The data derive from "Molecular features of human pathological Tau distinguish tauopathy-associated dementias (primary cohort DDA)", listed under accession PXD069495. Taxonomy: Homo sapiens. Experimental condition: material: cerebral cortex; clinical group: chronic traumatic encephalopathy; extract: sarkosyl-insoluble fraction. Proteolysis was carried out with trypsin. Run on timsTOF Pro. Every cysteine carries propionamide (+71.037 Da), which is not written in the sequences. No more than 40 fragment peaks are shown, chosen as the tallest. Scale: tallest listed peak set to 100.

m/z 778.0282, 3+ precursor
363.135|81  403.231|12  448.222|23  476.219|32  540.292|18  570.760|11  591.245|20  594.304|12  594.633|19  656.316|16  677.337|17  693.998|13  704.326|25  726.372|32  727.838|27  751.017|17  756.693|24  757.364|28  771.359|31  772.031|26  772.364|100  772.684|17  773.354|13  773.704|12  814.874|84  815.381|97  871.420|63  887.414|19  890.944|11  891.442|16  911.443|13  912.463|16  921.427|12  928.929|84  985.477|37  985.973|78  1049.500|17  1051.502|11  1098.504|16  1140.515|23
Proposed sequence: M[Oxidation]SQIDISSGSGLNDGQWHEVR
ID confidence: 0.99
Elemental formula: C96H150N30O36S | Calculated mass: 2331.0550 Da | Error: +3.3 ppm | Intensity explained: 79% | Bond coverage: 12 of 20 | Protein: Contactin-associated protein-like 2 (CNTNAP2, Q9UHC6) | Residues: 442-462 | Protein's organism: Homo sapiens | Measured neutral mass: 2331.063 Da | Residues whose order the peaks leave open: M1-S2, G9-L12, N13-D14, G15-Q16, E19-R21
Identified fragments: 363.14 (b3), 403.23 (y3), 448.22 (a4), 476.22 (b4), 540.29 (y4), 570.76 (y9++), 591.25 (b5), 704.33 (b6), 726.37 (y5), 727.84 (y13++), 756.69 (precursor-CH4SO+++), 771.36 (y14++), 772.03 (precursor-H2O+++), 772.36 (precursor-NH3+++), 773.35 (b7-H2O), 814.87 (y15++), 815.38 (y15++ iso1), 871.42 (y16++), 911.44 (y7), 928.93 (y17++), 985.48 (y18++), 985.97 (y18++ iso1), 1049.50 (y19++), 1140.52 (y9)